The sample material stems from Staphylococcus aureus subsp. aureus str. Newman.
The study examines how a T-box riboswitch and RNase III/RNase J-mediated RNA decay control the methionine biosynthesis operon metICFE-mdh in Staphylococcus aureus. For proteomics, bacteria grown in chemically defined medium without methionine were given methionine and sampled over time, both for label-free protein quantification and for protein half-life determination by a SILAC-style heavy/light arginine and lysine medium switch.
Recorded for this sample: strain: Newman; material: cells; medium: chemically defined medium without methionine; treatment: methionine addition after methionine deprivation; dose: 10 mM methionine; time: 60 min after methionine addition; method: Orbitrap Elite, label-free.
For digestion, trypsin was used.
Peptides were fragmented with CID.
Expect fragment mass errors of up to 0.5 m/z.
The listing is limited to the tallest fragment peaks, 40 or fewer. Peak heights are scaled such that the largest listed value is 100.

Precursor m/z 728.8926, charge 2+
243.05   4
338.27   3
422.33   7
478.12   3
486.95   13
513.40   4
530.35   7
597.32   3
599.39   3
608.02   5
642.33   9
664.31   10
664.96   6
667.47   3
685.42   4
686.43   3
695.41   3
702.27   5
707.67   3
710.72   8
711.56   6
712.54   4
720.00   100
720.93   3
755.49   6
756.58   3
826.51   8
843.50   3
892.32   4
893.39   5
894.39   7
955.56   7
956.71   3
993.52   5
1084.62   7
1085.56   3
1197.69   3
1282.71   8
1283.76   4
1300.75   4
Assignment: EIIEEALEQARR
Chance of being right: 99%
PTMs: none | Monoisotopic mass: 1455.7682 Da | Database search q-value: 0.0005 | Source protein: Polyribonucleotide nucleotidyltransferase (pnp, A6QGH3) | Taxon: Staphylococcus aureus | Neutral mass: 1455.771 Da
Ions assigned:
243.05   4 "b2"
338.27   3 "b3-H2O"
422.33   7 "y7^2+"
478.12   3 "?"
486.95   13 "y8^2+"
513.40   4 "y4-NH3"
530.35   7 "y4"
597.32   3 "?"
599.39   3 "?"
608.02   5 "y10^2+"
642.33   9 "y5-NH3"
664.31   10 "y11^2+"
664.96   6 "?"
667.47   3 "b6-H2O"
685.42   4 "b6"
686.43   3 "?"
695.41   3 "?"
702.27   5 "?"
707.67   3 "?"
710.72   8 "?"
711.56   6 "?"
712.54   4 "?"
720.00   100 "prec-H2O^2+"
720.93   3 "?"
755.49   6 "y6-NH3"
756.58   3 "y6-NH3 isotope"
826.51   8 "y7-NH3"
843.50   3 "y7"
892.32   4 "?"
893.39   5 "?"
894.39   7 "?"
955.56   7 "y8-NH3"
956.71   3 "y8-NH3 isotope"
993.52   5 "?"
1084.62   7 "y9-NH3"
1085.56   3 "y9-NH3 isotope"
1197.69   3 "y10-NH3"
1282.71   8 "b11"
1283.76   4 "b11 isotope"
1300.75   4 "?"